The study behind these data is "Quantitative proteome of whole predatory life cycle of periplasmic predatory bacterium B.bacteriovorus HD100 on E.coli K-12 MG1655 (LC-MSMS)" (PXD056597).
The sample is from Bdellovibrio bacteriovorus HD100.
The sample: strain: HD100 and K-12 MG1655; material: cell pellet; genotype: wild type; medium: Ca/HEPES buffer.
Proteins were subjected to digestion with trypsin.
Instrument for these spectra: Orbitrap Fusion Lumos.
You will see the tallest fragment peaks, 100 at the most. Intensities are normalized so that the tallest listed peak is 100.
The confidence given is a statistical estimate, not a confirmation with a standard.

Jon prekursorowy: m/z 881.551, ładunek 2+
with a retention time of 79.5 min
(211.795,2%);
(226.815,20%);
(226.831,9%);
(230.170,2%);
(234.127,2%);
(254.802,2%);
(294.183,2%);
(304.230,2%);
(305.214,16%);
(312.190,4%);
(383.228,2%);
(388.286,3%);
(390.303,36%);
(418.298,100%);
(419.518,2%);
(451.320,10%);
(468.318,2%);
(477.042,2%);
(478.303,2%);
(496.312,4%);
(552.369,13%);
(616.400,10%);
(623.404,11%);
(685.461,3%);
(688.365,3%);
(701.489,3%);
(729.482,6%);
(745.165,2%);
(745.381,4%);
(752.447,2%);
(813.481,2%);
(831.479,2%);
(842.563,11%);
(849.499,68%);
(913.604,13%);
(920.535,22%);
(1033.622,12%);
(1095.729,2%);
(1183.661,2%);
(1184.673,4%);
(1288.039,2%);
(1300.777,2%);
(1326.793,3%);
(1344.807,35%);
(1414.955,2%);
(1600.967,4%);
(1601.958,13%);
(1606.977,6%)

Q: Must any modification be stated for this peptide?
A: Yes, modified as follows: a TMTpro tag on the N-terminus and a TMTpro tag on K11.

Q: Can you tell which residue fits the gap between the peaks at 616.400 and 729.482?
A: The gap is 113.082, which matches leucine or isoleucine (L/I), residue mass 113.084.

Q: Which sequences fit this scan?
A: [TMTpro]-IPTILAPEATK[TMTpro]
Estimated confidence: very strong

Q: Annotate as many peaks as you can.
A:
- 294.183: internal-PTI-H2O
- 305.214: tag ion
- 312.190: internal-PTI
- 390.303: a1
- 418.298: b1
- 451.320: y1
- 496.312: internal-PTILA
- 552.369: y2
- 616.400: b3
- 623.404: y3
- 701.489: a4
- 729.482: b4
- 752.447: y4
- 842.563: b5
- 849.499: y5
- 913.604: b6
- 920.535: y6
- 1033.622: y7
- 1326.793: y10-H2O
- 1344.807: y10

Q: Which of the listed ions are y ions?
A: y1, y2, y3, y4, y5, y6, y7 and y10.